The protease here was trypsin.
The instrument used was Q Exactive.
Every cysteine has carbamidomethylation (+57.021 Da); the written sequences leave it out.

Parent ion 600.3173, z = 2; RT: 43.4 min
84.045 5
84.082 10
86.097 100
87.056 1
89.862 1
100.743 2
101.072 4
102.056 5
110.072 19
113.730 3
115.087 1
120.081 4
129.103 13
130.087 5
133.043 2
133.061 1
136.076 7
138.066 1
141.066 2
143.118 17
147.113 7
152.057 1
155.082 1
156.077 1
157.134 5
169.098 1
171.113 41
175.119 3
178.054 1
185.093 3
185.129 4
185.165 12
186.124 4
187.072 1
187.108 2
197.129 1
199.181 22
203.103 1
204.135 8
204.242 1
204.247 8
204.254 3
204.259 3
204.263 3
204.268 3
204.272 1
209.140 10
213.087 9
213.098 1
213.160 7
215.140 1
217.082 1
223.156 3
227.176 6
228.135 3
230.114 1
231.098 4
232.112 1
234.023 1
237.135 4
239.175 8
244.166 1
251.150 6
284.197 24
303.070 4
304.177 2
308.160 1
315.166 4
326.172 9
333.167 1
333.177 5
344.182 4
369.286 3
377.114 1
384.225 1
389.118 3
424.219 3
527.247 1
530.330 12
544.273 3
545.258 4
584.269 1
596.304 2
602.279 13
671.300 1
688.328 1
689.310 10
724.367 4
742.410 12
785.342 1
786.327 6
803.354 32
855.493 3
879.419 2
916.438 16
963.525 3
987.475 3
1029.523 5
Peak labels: 147.113 y1+ +K; 204.135 y2+ +G; 333.177 y3+ +E; 545.258 y5+ +PD; 602.279 y6+ +G; 689.310 y7+ +S; 803.354 y8+ +N; 916.438 y9+ +I; 1029.523 y10+ +L; 171.113 b2+ +VA; 284.197 b3+ +L; 129.103 y1-H2O+; 130.087 y1-NH3+; 186.124 y2-H2O+; 187.108 y2-NH3+; 315.166 y3-H2O+; 527.247 y5-H2O+; 584.269 y6-H2O+; 671.300 y7-H2O+; 785.342 y8-H2O+; 786.327 y8-NH3+; 143.118 a2+; 155.082 int GP; 157.134 int AL-CO; 185.093 int PD-CO; 185.129 int AL; 187.072 int EG; 199.181 int LI-CO; 213.087 int PD; 227.176 int LI; 228.135 int IN; 84.045 E-H2O immonium; 84.082 K-NH3 immonium; 86.097 L/I immonium; 87.056 N immonium; 102.056 E immonium
Rank 1: VALINSGPDEGK
Confidence in the match: 0.99
Chemical formula: C51H86N14O19
Calculated monoisotopic mass: 1198.6194 Da
Residues the ladder does not order: V1-A2, P8-D9